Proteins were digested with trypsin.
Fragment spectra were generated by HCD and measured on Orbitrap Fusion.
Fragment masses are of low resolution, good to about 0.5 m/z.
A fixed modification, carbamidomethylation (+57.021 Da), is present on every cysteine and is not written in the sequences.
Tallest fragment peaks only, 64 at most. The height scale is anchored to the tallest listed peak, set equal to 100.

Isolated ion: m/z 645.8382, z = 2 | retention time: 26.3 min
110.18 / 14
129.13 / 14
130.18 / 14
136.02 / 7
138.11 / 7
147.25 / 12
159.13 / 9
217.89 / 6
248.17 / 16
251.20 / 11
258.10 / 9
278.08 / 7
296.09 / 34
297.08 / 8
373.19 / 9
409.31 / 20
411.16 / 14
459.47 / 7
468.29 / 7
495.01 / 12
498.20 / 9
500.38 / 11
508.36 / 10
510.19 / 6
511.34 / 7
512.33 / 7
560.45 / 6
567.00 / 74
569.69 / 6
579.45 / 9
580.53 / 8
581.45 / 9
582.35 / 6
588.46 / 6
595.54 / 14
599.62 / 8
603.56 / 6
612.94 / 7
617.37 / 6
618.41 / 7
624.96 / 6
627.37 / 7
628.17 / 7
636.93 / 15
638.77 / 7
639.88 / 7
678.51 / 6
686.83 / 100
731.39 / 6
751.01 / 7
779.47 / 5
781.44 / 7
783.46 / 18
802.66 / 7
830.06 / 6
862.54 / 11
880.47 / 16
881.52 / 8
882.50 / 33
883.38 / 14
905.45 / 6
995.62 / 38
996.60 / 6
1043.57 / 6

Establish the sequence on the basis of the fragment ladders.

A neutral mass of 1289.662 Da follows from the precursor at m/z 645.8382 with charge 2+.

y series from the C-terminal end, starting value H2O + H+ (19.018):
y1 147.25: +128.23 = K/Q
y2 248.17: +100.92 = T
y3 411.16: +162.99 = Y
y4 510.19: +99.03 = V
y5 581.45: +71.26 = A
y7 783.46: +202.01 = possibly A + M, or D + S, or T + T (order not shown)
y8 882.50: +99.04 = V
y9 995.62: +113.12 = L/I
From the end of the y ladder to the whole peptide (MH+): 295.05 = an unassigned stretch

b series, N-terminal residue first, counted from a proton (1.007):
b2 159.13: +158.12 = possibly A + S, or G + T (order not shown)
b3 296.09: +136.96 = H
b4 409.31: +113.22 = L/I
b5 508.36: +99.05 = V
b 781.44: +273.08 = possibly C(+57.02) + L/I, or S + W (order not shown)
b 880.47: +99.03 = V
b 1043.57: +163.10 = Y
MH+ minus water minus the last b ion: 229.09 = possibly D + N, or K/Q + T (order not shown)

Result: <gap 158.12>HLV<gap 202.01>AVYT(K/Q), incomplete where a mass is shown. Any L could be I.

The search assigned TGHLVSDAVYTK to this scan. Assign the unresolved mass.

Gap 158.12 -> TG (158.069)
Gap 202.01 -> SD (202.059)
Whole peptide: calculated 1289.662 Da, measured 1289.662.

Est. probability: 99%
Fragment ions: {"567.00": "y10(2+)", "995.62": "y9", "296.09": "b3", "882.50": "y8", "409.31": "b4", "783.46": "y7", "880.47": "b9", "248.17": "y2", "636.93": "prec-H2O(2+)", "595.54": "y11(2+) or b6", "411.16": "y3", "883.38": "y8 13C", "130.18": "y1-NH3", "110.18": "imm. H", "129.13": "y1-H2O", "147.25": "y1", "862.54": "b9-H2O", "508.36": "b5", "498.20": "y9(2+)", "581.45": "y5", "159.13": "b2", "881.52": "b9 13C", "278.08": "b3-H2O", "136.02": "imm. Y", "781.44": "b8", "510.19": "y4", "996.60": "y9 13C", "678.51": "y6-H2O", "1043.57": "b10"}